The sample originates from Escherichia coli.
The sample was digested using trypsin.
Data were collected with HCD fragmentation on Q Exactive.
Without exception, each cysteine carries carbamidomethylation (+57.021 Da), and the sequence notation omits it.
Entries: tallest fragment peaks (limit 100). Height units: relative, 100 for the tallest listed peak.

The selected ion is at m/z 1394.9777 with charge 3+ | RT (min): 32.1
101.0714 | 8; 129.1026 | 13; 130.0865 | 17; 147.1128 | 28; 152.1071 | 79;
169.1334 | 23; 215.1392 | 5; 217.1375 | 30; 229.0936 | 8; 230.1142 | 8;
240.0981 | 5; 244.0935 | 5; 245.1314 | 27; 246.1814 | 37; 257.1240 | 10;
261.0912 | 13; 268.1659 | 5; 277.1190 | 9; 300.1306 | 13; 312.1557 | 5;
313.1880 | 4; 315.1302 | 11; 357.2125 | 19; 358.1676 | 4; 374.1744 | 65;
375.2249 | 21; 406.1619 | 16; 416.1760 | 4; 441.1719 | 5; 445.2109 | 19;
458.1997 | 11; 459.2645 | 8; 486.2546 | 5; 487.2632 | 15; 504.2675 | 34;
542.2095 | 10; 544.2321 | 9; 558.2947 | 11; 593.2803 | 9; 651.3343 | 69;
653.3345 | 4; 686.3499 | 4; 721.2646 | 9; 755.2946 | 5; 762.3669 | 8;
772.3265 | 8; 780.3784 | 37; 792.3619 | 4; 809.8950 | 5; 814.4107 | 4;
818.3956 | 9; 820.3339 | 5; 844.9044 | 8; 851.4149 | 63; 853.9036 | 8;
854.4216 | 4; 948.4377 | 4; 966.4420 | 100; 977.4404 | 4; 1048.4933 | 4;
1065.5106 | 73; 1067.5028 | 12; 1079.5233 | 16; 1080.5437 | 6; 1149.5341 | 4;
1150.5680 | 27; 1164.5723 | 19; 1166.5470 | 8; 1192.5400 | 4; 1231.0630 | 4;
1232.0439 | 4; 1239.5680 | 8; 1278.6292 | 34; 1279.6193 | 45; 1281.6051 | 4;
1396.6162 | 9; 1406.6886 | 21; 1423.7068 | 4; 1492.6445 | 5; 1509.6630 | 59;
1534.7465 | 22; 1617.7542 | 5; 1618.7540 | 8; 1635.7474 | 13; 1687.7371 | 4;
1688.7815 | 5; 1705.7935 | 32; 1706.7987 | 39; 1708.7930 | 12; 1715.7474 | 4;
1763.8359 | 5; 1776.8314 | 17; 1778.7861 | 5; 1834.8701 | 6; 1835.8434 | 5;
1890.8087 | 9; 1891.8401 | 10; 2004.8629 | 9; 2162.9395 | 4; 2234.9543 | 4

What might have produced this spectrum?
LMEIAQQQHAQQQTAGADASANNAK(+68.03)DDDVVDAEFEEVK
Match confidence: very high

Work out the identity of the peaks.
imm. Q: 101.0714
y(1)-H2O: 129.1026
y(1)-NH3: 130.0865
y(1): 147.1128
a(2): 217.1375
internal-NN: 229.0936
internal-QT: 230.1142
internal-GAD: 244.0935
b(2): 245.1314
y(2): 246.1814
internal-QQ: 257.1240
internal-ME: 261.0912
internal-AK(+68.03): 268.1659
internal-EF: 277.1190
internal-ANN: 300.1306
internal-K(+68.03)D: 312.1557
internal-IAQ: 313.1880
internal-AGAD: 315.1302
y(3)-H2O: 357.2125
b(3): 374.1744
y(3): 375.2249
internal-EFE: 406.1619
internal-MEIA: 445.2109
a(4): 459.2645
y(4)-H2O: 486.2546
b(4): 487.2632
y(4): 504.2675
internal-K(+68.03)DDD: 542.2095
b(5): 558.2947
y(5): 651.3343
b(6): 686.3499
y(6)-H2O: 762.3669
y(6): 780.3784
b(14)-NH3 2+: 809.8950
b(7): 814.4107
b(14) 2+: 818.3956
b(15)-H2O 2+: 844.9044
y(7): 851.4149
b(15) 2+: 853.9036
y(8)-H2O: 948.4377
y(8): 966.4420
y(9)-NH3: 1048.4933
y(9): 1065.5106
b(9): 1079.5233
b(10): 1150.5680
y(10): 1164.5723
b(24)-NH3 2+: 1231.0630
b(24) 2+: 1239.5680
b(11): 1278.6292
y(11): 1279.6193
b(12): 1406.6886
y(13)-NH3: 1492.6445
y(13): 1509.6630
b(13): 1534.7465
b(14)-H2O: 1617.7542
b(14)-NH3: 1618.7540
y(14)-NH3: 1688.7815
y(14): 1705.7935
y(14) M+1: 1706.7987
b(16): 1763.8359
y(15): 1776.8314
b(17): 1834.8701
y(19): 2162.9395

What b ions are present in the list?
b2, b3, b4, b5, b6, b7, b9, b10, b11, b12, b13, b14, b15, b16, b17 and b24.

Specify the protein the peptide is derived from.
Chaperone protein DnaK (dnaK, P0A6Z0), residues 598 to 635.

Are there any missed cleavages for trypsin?
Count: 0.